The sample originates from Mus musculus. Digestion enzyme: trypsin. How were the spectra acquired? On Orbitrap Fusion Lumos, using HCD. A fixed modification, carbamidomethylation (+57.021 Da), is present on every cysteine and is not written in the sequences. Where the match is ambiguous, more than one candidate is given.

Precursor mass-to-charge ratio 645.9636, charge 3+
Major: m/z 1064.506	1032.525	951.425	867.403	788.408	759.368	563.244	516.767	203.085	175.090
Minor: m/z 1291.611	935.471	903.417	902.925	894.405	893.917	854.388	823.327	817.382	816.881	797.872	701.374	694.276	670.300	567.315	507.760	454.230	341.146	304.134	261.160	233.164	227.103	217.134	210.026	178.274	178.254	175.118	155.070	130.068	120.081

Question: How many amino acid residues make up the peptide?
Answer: The peptide is 16 residues long.

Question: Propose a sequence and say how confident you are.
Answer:
* MATDPENIIKEMPMCR (99%)

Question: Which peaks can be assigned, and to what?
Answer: {"a2": 175.090, "y1": 175.118, "b2": 203.085, "PE internal": 227.103, "b3": 304.134, "PEN internal": 341.146, "PENI internal": 454.230, "y4": 563.244, "PENII internal": 567.315, "y5": 694.276, "y12++": 759.368, "y13++": 816.881, "y13++ M+1": 817.382, "y6": 823.327, "y14++": 867.403, "y15-H2O++": 893.917, "y15-NH3++": 894.405, "y15++": 902.925, "y7": 951.425, "y8": 1064.506}

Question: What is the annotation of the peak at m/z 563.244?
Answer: The peak at m/z 563.244 is assigned to y4, which represents the last 4 residues (PMCR), charge 1+.